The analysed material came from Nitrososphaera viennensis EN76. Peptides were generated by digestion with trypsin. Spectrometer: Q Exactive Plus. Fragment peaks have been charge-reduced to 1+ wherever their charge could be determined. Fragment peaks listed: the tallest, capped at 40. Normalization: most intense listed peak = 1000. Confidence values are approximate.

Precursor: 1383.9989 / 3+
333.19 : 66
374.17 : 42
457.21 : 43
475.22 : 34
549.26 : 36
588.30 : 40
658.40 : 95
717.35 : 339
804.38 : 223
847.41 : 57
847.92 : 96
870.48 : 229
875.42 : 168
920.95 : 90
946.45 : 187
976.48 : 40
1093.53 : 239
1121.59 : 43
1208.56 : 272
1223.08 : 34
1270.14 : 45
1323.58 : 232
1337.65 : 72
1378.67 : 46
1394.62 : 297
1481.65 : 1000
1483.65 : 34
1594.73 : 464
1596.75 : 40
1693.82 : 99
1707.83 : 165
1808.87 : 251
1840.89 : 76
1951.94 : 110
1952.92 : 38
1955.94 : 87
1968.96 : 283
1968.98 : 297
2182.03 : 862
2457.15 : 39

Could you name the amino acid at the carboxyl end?
Arginine [R].

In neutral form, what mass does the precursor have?
A neutral mass of 4148.975 Da follows from (m/z − 1.00728) × 3.

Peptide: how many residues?
Number of residues: 37.

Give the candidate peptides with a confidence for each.
QIFIRPDNHSELQDFQPEFTLISADDFAASPASEGTR, very high

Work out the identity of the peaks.
y3 (333.19), internal PEF (374.17), internal PEFT (475.22), y5 (549.26), internal PEFTL (588.30), b5 (658.40), y7 (717.35), y8 (804.38), b14²⁺ (847.41), b14²⁺+i (847.92), b7 (870.48), y9 (875.42), b15²⁺ (920.95), y10 (946.45), b16-NH3²⁺ (976.48), y11 (1093.53), b9 (1121.59), y12 (1208.56), b21-NH3²⁺ (1270.14), y13 (1323.58), b11 (1337.65), b23²⁺ (1378.67), y14 (1394.62), y15 (1481.65), y16 (1594.73), b14 (1693.82), y17 (1707.83), y18 (1808.87), b15 (1840.89), b16-NH3 (1951.94), y19 (1955.94), b16 (1968.96), y21 (2182.03), y23 (2457.15)

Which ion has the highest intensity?
m/z 1481.65, ion y15, the last 15 residues (SADDFAASPASEGTR), charge 1+.

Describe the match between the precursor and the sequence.
The expected m/z is 1383.9978, making the error +0.8 ppm.